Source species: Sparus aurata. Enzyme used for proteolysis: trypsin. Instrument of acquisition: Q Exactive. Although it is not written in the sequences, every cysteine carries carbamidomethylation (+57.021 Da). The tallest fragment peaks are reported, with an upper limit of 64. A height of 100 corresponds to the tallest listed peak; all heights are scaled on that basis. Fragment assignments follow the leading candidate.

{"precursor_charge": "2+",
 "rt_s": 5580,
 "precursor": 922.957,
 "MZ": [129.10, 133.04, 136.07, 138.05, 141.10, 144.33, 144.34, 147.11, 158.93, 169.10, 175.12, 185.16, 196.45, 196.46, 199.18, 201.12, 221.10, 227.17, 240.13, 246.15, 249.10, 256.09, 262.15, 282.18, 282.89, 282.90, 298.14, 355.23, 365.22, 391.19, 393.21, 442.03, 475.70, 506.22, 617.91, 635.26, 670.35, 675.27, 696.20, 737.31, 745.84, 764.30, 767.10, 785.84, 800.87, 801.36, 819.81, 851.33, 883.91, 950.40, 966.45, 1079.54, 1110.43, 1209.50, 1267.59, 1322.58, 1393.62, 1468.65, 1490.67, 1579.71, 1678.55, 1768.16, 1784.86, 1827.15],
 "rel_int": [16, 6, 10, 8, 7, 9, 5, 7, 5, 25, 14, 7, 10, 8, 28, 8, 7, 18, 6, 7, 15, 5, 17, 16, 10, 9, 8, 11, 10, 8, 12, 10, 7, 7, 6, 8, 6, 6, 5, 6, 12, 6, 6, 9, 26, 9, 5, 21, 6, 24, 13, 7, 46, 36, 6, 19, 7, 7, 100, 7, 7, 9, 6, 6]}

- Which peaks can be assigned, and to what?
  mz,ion
175.12,y1
262.15,y2
391.19,y3
506.22,y4
635.26,y5
764.30,y6
851.33,y7
950.40,y8
475.70,y8^2
1110.43,y9
1209.50,y10
1322.58,y11
1393.62,y12
1490.67,y13
745.84,y13^2
227.17,b2
355.23,b3
800.87,y14-18^2
801.36,y14-17^2
199.18,a2
141.10,int(PA-28)
169.10,int(PA)
282.18,int(PAI)
133.04,Imm-C(cam)

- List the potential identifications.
  LLQPAIVCVSEEDESR
Est. probability: 0.99